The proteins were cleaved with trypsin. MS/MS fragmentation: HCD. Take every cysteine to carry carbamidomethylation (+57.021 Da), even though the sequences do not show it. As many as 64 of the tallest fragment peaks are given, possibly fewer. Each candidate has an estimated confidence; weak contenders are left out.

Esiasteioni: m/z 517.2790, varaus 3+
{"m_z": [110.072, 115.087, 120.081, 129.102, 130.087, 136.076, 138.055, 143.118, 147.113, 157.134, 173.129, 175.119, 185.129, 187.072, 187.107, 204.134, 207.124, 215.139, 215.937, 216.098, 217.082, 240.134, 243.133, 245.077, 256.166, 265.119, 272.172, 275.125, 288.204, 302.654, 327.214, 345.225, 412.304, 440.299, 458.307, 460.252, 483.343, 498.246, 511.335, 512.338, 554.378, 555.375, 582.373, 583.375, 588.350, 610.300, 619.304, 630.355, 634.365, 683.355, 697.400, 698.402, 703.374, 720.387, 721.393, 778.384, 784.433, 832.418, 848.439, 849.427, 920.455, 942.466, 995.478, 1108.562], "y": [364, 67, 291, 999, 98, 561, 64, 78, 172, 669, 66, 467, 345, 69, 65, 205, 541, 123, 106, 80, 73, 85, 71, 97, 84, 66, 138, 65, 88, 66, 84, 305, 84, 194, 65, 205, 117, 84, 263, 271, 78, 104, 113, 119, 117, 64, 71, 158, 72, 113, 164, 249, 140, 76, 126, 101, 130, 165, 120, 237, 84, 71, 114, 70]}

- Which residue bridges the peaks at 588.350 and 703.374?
  The gap is 115.024, which matches aspartate (D), residue mass 115.027.

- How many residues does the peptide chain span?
  13 amino acid residues.

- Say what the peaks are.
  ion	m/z
y1+	175.119
y2+	288.204
y3+	345.225
y4+	460.252
y5+	588.350
y6+	703.374
y7+	832.418
y8+	995.478
y8++	498.246
y9+	1108.562
y10++	619.304
y11++	683.355
b2+	185.129
y3-H2O+	327.214
y10-H2O++	610.300
a2+	157.134
immonium Y	136.076

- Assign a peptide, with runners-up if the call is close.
  ALKELYEDKDGLR 0.99